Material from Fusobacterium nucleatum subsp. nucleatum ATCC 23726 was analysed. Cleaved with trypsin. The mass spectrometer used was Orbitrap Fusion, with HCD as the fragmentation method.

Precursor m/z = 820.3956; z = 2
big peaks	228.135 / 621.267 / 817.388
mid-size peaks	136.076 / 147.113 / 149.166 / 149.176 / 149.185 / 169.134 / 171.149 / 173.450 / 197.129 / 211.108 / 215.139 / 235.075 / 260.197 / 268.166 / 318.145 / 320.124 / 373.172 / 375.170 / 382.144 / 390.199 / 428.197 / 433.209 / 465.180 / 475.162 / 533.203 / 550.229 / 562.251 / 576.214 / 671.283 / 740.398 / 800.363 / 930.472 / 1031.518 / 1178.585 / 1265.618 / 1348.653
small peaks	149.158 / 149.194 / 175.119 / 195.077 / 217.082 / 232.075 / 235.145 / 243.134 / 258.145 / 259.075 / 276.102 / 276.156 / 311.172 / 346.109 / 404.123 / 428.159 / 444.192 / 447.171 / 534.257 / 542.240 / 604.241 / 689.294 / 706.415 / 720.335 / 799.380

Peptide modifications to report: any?
Yes, namely oxidation on M3 and carbamidomethylation on C11.

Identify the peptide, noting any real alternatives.
VQM[Oxidation]SFTLPVAC[Carbamidomethyl]NEK
Confidence: 99%
Could also be: n/a

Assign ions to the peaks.
147.11 y1, 169.13 internal-PV-CO, 197.13 internal-PV, 211.11 b2-NH3, 215.14 internal-TL, 228.14 b2, 232.08 internal-AC[Carbamidomethyl], 235.08 internal-M[Oxidation]S, 258.15 y2-H2O, 268.17 internal-PVA, 276.10 internal-QM[Oxidation], 276.16 y2, 311.17 b3-CH4SO, 373.17 y3-NH3, 375.17 b3, 382.14 internal-M[Oxidation]SF, 390.20 y3, 404.12 internal-C[Carbamidomethyl]NE, 428.20 internal-PVAC[Carbamidomethyl], 444.19 b4-H2O, 475.16 internal-AC[Carbamidomethyl]NE, 533.20 y4-NH3, 542.24 internal-PVAC[Carbamidomethyl]N, 550.23 y4, 604.24 y5-NH3, 621.27 y5, 671.28 internal-PVAC[Carbamidomethyl]NE, 720.34 y6, 799.38 y7-H2O, 800.36 y7-NH3, 817.39 y7, 930.47 y8, 1031.52 y9, 1178.59 y10, 1265.62 y11, 1348.65 y12-CH4SO

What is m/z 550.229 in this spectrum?
The signal at m/z 550.229 is annotated y4: the last 4 residues (CNEK), charge 1+.

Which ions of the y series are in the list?
y1, y2, y3, y4, y5, y6, y7, y8, y9, y10 and y11.